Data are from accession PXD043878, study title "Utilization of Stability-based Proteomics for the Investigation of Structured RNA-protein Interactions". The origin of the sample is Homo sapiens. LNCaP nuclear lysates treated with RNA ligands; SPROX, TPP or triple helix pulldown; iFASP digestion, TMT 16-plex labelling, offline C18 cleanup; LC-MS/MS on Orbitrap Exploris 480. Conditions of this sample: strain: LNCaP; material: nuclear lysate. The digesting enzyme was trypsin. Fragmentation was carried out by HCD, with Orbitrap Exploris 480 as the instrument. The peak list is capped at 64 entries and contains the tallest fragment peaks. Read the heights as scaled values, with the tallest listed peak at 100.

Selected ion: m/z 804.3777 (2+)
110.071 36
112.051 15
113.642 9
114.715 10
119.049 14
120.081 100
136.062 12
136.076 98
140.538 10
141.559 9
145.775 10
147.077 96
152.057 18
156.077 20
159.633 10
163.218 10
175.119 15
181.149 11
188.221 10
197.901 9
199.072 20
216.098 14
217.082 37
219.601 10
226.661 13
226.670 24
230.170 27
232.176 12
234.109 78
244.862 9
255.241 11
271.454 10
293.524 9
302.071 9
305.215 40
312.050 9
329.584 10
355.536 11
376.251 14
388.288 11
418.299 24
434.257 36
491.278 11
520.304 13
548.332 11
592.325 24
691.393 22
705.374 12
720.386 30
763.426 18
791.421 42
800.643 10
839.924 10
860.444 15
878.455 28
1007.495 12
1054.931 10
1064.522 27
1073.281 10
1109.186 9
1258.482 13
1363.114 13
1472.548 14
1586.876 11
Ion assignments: 120.08 [imm. F], 136.08 [imm. Y], 147.08 [y1], 234.11 [y2], 791.42 [b5], 305.22 [whole tag], 217.08 [y2-NH3], 434.26 [b1], 720.39 [b4], 878.46 [b6], 1064.52 [b8], 592.33 [b3], 763.43 [a5], 860.44 [b6-H2O], 216.10 [y2-H2O], 1007.50 [b7], 491.28 [b2]
Proposed peptide: [TMTpro]-EGTQASEGYFSQ (prob. 99%)
Modifications: a TMTpro tag on the N-terminus; Chemical formula: C63[13C]7H103N15[15N]2O26; Theoretical neutral mass: 1606.7436 Da; Explained intensity: 53%; Bond coverage: 10 of 11; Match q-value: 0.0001; Protein's organism: Homo sapiens; Measured neutral mass: 1606.741 Da; Stretches of unproven order: Y9-F10